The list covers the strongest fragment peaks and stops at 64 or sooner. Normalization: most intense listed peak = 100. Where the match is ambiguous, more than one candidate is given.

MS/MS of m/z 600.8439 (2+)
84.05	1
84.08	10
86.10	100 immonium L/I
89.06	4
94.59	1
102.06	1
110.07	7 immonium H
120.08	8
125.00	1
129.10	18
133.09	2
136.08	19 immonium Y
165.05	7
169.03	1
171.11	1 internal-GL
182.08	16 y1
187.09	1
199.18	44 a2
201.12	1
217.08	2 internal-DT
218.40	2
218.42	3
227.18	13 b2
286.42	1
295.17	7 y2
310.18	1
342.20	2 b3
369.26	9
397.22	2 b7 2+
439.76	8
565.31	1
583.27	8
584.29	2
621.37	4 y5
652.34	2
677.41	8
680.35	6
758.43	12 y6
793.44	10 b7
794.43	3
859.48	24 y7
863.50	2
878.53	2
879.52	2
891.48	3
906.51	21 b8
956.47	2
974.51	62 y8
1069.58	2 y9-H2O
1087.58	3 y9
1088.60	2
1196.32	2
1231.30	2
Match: LLDTHRGLLY, probability 0.99
Monoisotopic mass: 1199.6663 Da; Error: +5.8 ppm; Intensity explained: 73%; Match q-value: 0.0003; From protein: Semaphorin-4B (SEMA4B, Q9NPR2); Location: 502-511; Taxon: Homo sapiens; Precursor neutral mass: 1199.673 Da

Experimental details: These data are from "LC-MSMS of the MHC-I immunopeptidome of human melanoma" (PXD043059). In terms of species, the sample is from Homo sapiens. Recorded for this sample: extract: MHC class I immunoprecipitated peptides. Which protease was used? None; the peptides were measured undigested. The peptides were measured on orbitrap.